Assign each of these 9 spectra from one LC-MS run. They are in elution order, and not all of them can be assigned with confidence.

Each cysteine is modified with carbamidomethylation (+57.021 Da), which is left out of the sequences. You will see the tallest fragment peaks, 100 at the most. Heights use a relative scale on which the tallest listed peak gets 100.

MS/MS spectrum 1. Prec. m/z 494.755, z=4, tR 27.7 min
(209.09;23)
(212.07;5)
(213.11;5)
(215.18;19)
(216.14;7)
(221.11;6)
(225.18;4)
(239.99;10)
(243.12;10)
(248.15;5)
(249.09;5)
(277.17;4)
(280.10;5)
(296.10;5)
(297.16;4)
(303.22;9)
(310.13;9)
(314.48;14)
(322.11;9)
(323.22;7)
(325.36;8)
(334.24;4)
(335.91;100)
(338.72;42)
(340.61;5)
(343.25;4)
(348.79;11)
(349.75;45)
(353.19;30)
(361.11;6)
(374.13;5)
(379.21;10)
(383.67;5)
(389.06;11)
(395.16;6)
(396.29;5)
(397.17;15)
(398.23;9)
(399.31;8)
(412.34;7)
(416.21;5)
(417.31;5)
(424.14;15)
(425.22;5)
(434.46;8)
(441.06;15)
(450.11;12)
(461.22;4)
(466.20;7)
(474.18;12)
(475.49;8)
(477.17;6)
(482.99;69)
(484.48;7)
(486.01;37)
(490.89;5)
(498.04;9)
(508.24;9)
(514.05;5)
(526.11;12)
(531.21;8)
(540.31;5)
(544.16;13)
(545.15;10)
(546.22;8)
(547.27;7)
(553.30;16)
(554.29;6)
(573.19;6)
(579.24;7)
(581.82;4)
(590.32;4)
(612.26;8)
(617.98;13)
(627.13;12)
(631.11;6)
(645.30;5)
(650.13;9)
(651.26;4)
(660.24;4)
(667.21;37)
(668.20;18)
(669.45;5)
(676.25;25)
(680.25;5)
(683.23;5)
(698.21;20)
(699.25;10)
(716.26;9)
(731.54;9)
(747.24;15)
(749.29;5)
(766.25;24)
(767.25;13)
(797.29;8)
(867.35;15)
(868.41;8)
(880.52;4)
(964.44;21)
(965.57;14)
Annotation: none made
Likeliest peptide: no confident match

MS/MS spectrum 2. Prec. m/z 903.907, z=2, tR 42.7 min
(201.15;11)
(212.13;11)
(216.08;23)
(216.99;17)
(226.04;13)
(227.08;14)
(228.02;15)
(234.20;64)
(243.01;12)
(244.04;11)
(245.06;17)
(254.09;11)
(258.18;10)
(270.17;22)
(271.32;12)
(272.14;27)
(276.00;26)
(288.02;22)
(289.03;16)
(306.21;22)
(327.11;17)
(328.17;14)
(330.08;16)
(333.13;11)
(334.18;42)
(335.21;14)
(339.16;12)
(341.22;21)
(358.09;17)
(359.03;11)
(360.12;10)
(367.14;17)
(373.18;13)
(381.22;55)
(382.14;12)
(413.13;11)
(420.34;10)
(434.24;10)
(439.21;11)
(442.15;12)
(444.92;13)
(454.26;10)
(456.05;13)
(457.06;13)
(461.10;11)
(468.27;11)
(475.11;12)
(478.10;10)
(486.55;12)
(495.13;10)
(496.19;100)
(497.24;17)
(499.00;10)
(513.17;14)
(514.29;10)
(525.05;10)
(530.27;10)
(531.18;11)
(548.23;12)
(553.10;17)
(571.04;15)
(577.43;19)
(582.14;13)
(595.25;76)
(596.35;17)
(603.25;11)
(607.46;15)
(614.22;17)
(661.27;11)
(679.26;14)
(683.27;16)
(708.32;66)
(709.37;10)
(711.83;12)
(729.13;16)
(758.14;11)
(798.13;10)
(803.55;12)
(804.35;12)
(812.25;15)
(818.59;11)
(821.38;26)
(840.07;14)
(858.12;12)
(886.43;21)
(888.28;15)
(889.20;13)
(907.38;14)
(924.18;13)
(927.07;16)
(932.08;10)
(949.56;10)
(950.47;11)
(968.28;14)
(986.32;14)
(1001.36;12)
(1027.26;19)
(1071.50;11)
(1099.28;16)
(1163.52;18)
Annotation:
y4 496.19
y5 595.25
y6 708.32
y2 234.20
y3 381.22
y7 821.38
y2-H2O 216.08
b3 288.02
b7 614.22
y4 13C 497.24
y5 13C 596.35
b4-H2O 327.11
b8 729.13
b11 1099.28
b10 986.32
b10-H2O 968.28
y3 13C 382.14
b5 442.15
y6 13C 709.37
y8 949.56
Likeliest peptide: TGEGD(-h2o)GDDEQIIVDFSK - 35%; alternatively T(-h2o)GEGDGDDEQIIVDFSK - 20%; alternatively TGEGDGD(-h2o)DEQIIVDFSK - 15%; alternatively TGEGDGDD(-h2o)EQIIVDFSK - 5%; alternatively other - 25%

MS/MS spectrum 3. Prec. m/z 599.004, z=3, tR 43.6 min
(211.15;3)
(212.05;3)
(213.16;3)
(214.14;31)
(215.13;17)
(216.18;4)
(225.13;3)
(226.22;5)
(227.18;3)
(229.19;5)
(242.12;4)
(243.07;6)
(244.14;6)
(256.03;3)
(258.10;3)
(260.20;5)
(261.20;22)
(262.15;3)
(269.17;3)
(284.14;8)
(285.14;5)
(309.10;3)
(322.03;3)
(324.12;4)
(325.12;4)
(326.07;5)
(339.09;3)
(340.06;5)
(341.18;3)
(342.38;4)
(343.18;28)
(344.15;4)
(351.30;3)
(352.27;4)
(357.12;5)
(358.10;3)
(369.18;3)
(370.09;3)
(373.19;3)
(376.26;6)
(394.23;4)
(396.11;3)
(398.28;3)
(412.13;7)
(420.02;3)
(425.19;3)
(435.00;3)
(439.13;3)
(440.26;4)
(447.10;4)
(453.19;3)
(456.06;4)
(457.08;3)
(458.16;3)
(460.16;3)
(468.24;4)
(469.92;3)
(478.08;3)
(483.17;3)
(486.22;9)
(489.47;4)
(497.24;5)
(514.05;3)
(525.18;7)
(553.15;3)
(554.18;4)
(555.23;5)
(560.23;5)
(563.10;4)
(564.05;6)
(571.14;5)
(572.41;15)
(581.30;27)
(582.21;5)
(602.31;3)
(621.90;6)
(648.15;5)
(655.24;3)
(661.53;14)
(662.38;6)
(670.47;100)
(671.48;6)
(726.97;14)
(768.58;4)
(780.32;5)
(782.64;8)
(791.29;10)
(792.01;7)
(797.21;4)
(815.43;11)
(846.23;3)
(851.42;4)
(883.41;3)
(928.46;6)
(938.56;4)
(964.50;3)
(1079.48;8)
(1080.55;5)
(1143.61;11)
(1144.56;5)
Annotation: none made
Likeliest peptide: unassigned

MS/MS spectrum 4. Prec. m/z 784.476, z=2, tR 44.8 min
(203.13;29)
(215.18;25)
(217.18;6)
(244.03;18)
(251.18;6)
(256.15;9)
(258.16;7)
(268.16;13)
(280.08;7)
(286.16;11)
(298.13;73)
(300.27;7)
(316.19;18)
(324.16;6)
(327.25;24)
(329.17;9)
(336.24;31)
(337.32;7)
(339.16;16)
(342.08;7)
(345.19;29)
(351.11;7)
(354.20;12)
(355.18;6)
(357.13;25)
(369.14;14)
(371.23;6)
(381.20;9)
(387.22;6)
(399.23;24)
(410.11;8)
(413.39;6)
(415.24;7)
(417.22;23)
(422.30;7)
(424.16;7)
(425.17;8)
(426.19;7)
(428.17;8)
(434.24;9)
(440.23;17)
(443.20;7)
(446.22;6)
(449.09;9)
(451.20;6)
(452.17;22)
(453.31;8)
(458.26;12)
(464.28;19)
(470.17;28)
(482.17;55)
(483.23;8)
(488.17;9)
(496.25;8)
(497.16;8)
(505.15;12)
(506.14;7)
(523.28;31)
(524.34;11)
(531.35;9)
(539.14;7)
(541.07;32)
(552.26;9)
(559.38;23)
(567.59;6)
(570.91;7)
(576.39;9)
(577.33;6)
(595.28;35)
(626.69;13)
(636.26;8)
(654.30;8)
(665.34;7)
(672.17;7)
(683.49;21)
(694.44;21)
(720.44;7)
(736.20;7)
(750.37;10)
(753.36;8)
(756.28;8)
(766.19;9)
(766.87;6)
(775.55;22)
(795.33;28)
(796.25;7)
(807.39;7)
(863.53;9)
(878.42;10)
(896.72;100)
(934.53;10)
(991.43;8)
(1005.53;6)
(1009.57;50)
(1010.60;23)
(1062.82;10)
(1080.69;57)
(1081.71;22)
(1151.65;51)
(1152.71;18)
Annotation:
y7 896.72
b3-H2O 298.13
y9 1080.69
y3 482.17
y10 1151.65
y8 1009.57
y4 595.28
y9++ 541.07
y2 345.19
b2 203.13
y6 795.33
b5-H2O 470.17
y2-H2O 327.25
b4-H2O 399.23
b4 417.22
b6 559.38
y8 13C 1010.60
prec-H2O++ 775.55
y9 13C 1081.71
y12++ 683.49
y5 694.44
y3-H2O 464.28
b3 316.19
y10 13C 1152.71
a6 531.35
y10++ 576.39
b5 488.17
b7-H2O 654.30
y3 13C 483.23
y6 13C 796.25
b7 672.17
Likeliest peptide: TTLTAAITTVLHK(but)K - 80%; alternatively TTLTAAITTVLHKK(but) - 10%

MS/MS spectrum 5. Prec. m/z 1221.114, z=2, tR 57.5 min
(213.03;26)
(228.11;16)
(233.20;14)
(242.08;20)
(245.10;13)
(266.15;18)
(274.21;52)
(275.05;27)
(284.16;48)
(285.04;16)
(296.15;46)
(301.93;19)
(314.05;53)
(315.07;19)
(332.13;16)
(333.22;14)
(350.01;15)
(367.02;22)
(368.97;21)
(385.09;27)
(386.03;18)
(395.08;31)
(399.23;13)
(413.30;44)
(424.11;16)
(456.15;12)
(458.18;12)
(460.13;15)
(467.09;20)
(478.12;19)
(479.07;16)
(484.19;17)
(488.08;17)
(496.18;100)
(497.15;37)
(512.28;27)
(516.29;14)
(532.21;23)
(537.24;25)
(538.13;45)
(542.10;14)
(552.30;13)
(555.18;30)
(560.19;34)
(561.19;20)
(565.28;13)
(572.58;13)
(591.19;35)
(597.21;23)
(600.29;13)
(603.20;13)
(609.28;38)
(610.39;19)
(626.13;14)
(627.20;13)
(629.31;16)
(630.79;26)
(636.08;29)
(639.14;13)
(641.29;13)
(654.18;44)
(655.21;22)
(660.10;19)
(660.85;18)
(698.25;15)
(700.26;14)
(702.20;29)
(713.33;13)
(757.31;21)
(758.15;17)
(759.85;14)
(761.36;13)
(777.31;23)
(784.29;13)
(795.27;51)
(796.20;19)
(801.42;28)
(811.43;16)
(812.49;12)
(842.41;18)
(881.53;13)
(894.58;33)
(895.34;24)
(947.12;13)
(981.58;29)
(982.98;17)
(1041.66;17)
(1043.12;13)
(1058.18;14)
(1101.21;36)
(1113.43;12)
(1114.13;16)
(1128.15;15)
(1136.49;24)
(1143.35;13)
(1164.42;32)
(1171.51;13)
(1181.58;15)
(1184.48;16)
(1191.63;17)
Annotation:
y4 496.18
y6 795.27
y2 284.16
b7 654.18
y5 609.28
y4 13C 497.15
y5-H2O 591.19
y7 or y15++ 894.58
b6 555.18
y8 981.58
b8 801.42
b6-H2O 537.24
y6-H2O 777.31
b7 13C 655.21
b3 242.08
y4-H2O 478.12
y5 13C 610.39
y6 13C 796.20
y2-H2O 266.15
y10 1181.58
y3 399.23
Likeliest peptide: VAAPDTVFPFSQAESVWLPN(deam)HK - 70%; alternatively other - 30%

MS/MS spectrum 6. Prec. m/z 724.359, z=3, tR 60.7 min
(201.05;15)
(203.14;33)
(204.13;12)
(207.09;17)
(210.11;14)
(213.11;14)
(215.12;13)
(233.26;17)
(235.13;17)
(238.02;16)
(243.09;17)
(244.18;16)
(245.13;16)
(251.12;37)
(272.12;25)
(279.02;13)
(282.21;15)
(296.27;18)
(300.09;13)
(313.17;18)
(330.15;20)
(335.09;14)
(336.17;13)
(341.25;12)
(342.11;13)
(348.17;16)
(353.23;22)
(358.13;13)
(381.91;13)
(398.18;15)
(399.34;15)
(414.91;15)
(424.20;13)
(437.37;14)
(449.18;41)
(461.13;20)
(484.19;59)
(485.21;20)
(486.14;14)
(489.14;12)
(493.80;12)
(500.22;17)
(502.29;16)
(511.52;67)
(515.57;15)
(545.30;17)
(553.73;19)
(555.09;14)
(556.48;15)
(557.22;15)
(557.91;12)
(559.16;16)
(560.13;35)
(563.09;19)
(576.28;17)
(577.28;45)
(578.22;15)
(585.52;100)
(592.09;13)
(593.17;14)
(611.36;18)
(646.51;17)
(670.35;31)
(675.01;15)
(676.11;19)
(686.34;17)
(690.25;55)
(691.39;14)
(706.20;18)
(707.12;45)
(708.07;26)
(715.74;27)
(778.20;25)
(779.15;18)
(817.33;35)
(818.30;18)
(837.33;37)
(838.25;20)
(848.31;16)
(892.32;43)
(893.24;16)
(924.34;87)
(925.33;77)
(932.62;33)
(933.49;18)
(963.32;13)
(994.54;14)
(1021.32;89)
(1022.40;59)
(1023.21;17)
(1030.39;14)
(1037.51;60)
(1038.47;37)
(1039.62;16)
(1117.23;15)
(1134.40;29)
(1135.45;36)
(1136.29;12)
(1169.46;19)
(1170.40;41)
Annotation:
b8 1021.32
y8 924.34
y9 1037.51
b8 13C 1022.40
y6 690.25
y5 577.28
b5 707.12
b7 892.32
y4 449.18
y7 837.33
y9 13C 1038.47
b9 1134.40
b5 13C 708.07
b6 778.20
b2 330.15
b3 461.13
y7 13C 838.25
y10++ 576.28
b7 13C 893.24
y5 13C 578.22
y6 13C 691.39
y3 335.09
b4 592.09
Likeliest peptide: MK(but)MMDANEIISFIQNSTK - 80%; alternatively other - 20%

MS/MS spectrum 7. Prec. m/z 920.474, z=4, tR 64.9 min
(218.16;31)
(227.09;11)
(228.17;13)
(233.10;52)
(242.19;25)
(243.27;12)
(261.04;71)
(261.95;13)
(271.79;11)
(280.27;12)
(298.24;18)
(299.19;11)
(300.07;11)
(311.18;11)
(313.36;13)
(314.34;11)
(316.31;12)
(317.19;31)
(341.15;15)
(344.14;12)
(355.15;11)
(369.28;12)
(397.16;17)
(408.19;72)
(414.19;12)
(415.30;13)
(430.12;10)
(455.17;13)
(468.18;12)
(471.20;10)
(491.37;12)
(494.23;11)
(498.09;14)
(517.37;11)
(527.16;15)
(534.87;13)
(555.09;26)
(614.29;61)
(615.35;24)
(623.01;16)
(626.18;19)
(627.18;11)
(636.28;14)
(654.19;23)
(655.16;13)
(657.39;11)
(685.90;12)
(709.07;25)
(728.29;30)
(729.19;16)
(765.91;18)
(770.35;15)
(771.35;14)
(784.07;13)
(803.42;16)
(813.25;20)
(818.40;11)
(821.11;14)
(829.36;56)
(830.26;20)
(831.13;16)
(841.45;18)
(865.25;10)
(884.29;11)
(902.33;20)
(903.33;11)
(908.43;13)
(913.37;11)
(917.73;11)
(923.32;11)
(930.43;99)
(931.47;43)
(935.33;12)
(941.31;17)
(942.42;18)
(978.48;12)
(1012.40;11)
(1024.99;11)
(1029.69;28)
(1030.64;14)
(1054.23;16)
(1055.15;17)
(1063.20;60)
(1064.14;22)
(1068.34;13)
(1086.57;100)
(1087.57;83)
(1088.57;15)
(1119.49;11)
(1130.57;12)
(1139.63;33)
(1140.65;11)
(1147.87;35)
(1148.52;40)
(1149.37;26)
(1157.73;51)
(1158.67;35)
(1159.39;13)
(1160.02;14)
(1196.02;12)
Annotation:
y11 1087.57
b3 408.19
b2 261.04
y6 614.29
b18++ 1063.20
a2 233.10
y9 931.47
b20++ 1148.52
y3 317.19
y2 218.16
y6 13C 615.35
b14++ 841.45
y11 13C 1088.57
b5-H2O or y13++ 636.28
y5 517.37
b19++ 1119.49
Likeliest peptide: M(ox)LFFVDTANIDEIREANELGILAGVTTN(deam)PSLVAK - 40%; alternatively M(ox)LFFVDTANIDEIREAN(deam)ELGILAGVTTNPSLVAK - 20%; alternatively M(ox)LFFVDTANIDEIREANELGILAGVTTNPSLVAK isolated at M+1 - 10%; alternatively M(ox)LFFVDTANIDEIR(cit)EANELGILAGVTTNPSLVAK - 10%; alternatively other - 20%

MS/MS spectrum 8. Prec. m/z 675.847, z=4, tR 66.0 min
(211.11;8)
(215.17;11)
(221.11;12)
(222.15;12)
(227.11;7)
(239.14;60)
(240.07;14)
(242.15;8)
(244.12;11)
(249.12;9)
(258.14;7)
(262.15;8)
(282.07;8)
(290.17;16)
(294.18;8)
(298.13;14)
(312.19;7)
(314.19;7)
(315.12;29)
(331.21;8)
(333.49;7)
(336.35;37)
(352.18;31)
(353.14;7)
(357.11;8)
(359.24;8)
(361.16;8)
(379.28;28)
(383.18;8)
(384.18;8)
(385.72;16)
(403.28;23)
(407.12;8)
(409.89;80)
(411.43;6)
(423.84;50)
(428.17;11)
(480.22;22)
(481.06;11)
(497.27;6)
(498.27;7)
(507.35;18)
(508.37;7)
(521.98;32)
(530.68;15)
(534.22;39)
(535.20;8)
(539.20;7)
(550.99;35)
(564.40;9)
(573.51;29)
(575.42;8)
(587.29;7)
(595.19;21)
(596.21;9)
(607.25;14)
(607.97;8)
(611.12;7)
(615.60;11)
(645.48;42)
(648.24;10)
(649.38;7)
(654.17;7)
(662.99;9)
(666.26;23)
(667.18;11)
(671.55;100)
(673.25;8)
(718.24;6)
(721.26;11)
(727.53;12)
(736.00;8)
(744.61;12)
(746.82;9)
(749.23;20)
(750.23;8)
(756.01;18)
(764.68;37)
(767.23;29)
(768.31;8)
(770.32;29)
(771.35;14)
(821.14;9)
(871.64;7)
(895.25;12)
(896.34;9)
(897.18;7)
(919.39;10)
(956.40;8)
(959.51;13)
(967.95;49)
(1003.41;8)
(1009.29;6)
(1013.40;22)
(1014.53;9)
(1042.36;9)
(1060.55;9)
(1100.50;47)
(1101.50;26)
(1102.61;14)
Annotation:
prec-H2O++++ 671.55
b2 239.14
y17++ 967.95
y9 1100.50
y17+++ 645.48
y4 534.22
y13++ 764.68
y5++ 336.35
y9++ 550.99
b3 352.18
b7 767.23
y6 770.32
y9 13C 1101.50
b6 666.26
y3 403.28
y8 1013.40
b4 480.22
b5 595.19
y8++ 507.35
y2 290.17
y6++ 385.72
b5++ 298.13
y6 13C 771.35
b2-H2O 221.11
b14++ 744.61
b6 13C 667.18
b6-H2O 648.24
y16++ 919.39
y8 13C 1014.53
y14++ 821.14
b5 13C 596.21
b10 1060.55
a2 211.11
b7++ 384.18
y7 956.40
b7 13C 768.31
y4 13C 535.20
b11++ 587.29
b3 13C 353.14
Likeliest peptide: THLQDATPLT(-h2o)LGQEISGWVHMLDR - 60%; alternatively THLQDAT(-h2o)PLTLGQEISGWVHMLDR - 10%; alternatively other - 30%

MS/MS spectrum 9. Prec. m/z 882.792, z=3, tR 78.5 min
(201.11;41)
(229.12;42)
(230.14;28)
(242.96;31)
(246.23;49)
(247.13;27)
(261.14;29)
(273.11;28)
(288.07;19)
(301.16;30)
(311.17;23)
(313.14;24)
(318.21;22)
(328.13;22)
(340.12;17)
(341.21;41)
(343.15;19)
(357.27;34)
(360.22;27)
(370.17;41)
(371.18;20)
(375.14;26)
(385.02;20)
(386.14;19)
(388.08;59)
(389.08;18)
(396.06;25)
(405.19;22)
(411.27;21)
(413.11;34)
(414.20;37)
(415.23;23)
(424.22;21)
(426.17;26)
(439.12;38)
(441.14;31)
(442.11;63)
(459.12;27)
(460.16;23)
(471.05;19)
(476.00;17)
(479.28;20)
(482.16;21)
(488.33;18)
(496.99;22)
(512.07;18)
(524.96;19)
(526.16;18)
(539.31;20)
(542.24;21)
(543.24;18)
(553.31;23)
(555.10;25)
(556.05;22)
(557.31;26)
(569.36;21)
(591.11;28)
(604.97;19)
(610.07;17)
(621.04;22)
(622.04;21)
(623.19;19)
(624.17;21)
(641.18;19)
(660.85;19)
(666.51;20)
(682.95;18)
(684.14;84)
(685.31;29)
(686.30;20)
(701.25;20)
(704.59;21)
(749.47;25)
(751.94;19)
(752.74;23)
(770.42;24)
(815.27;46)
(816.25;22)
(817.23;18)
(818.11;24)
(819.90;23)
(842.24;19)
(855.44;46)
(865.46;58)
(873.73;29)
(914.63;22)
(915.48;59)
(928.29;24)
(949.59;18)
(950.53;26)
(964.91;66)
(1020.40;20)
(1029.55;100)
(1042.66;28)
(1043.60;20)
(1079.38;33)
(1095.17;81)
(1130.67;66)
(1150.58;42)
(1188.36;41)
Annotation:
y17++ 1029.55
y6 684.14
y16++ 964.91
y15++ 915.48
b4 388.08
y2 246.23
y7 815.27
y6 13C 685.31
b5 459.12
y3 375.14
y8 928.29
b8 818.11
y7 13C 816.25
y4 488.33
b4 13C 389.08
Likeliest peptide: TGNDAMEVFEQALK(but)NIMPVLEVK - 85%; alternatively other - 15%

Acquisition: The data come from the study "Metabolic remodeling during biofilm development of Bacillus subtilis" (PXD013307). The sample was taken from Bacillus subtilis subsp. subtilis NCIB 3610 = ATCC 6051 = DSM 10. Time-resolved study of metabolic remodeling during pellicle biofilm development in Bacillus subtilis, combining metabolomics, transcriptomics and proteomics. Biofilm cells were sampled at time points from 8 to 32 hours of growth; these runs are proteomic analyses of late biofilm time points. Sample details: strain: NCIB 3610; material: pellicle biofilm cells; time: 28 h. enzyme=trypsin. Method used for fragmentation: HCD. Fragment masses are of low resolution, good to about 0.5 m/z.